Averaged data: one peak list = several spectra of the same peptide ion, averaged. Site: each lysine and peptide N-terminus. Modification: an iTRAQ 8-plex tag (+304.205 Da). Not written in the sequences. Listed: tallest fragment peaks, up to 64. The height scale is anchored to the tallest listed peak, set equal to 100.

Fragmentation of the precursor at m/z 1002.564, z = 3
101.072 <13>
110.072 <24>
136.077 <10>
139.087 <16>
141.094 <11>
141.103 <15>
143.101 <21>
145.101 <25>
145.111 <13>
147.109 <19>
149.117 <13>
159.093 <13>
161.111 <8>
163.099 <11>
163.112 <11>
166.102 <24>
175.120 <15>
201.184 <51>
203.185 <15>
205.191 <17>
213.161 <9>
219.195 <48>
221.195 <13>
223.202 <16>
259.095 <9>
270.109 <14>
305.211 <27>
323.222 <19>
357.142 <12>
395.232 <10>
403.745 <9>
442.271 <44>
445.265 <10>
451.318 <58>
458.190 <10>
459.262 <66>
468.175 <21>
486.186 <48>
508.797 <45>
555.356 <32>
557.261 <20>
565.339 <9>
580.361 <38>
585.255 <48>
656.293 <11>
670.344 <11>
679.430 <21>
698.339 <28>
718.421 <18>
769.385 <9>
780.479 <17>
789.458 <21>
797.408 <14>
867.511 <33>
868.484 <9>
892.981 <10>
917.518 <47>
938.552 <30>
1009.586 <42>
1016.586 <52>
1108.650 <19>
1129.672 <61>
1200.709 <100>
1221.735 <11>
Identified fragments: y1 +K (451.318); y2 +E (580.361); y3 +V (679.430); y4 +T (780.479); y5 +S (867.511); y6 +A (938.552); y7 +A (1009.586); y8 +V (1108.650); y9 +L (1221.735); b1 +H (442.271); b2 +I (555.356); b3 +Y (718.421); b4 +A (789.458); b4^2 (395.232); b5 +Q (917.518); b5^2 (459.262); b6 +V (1016.586); b6^2 (508.797); b7 +I (1129.672); b7^2 (565.339); b8 +A (1200.709); b14^2 (892.981); int. VI (213.161); int. PN[Deamidated]G (270.109); int. PN[Deamidated]GS (357.142); int. PN[Deamidated]GSE (486.186); int. PN[Deamidated]GSEV (585.255); Q immonium (101.072); H immonium (110.072); Y immonium (136.077); tag ion (305.211)
Putative peptide: HIYAQVIAPN[Deamidated]GSEVLVAASTVEK (99%)
Modifications: deamidation on N10; Chemical formula: C121[13C]14H221N33[15N]2O41; Matched intensity: 64%; Protein: Large ribosomal subunit protein uL18 (rplR, P0C018); Position in protein: 34-56; Residues whose order the peaks leave open: P9-V14

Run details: Species of origin: Escherichia coli. Method used for fragmentation: HCD.